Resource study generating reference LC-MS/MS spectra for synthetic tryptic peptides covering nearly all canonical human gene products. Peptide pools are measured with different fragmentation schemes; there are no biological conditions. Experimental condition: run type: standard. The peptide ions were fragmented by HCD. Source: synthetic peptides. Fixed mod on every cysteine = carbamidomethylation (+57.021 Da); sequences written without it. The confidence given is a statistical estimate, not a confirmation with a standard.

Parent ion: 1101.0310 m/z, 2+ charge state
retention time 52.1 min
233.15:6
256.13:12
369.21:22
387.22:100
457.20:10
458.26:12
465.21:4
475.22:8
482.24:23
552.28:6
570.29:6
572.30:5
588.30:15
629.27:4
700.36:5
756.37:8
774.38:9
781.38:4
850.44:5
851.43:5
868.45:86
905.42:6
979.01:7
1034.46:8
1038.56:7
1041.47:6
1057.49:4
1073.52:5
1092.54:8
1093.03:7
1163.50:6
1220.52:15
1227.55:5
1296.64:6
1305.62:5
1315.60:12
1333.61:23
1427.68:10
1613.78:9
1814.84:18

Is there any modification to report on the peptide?
No, there is none to report.

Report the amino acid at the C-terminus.
L/I (leucine or isoleucine).

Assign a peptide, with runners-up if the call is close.
SSSAAALWMEEGLPAQNAPGTL, probability 0.99

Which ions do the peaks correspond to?
y2	233.15
internal PGT	256.13
y4-18	369.21
y4	387.22
b6-18	457.20
y5	458.26
b6	475.22
internal PAQNA	482.24
b7-18	570.29
y6	572.30
b7	588.30
y7	700.36
b8-18	756.37
b8	774.38
y9-18	850.44
y9-17	851.43
y9	868.45
b9	905.42
b10	1034.46
y11	1038.56
b11	1163.50
b12	1220.52
y13	1296.64
a13	1305.62
b13-18	1315.60
b13	1333.61
y14	1427.68
y15	1613.78
b18	1814.84

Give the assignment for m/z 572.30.
The peak at m/z 572.30 comes from y6, that is, the last 6 residues (NAPGTL), charge 1+.

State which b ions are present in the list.
b6, b7, b8, b9, b10, b11, b12, b13 and b18.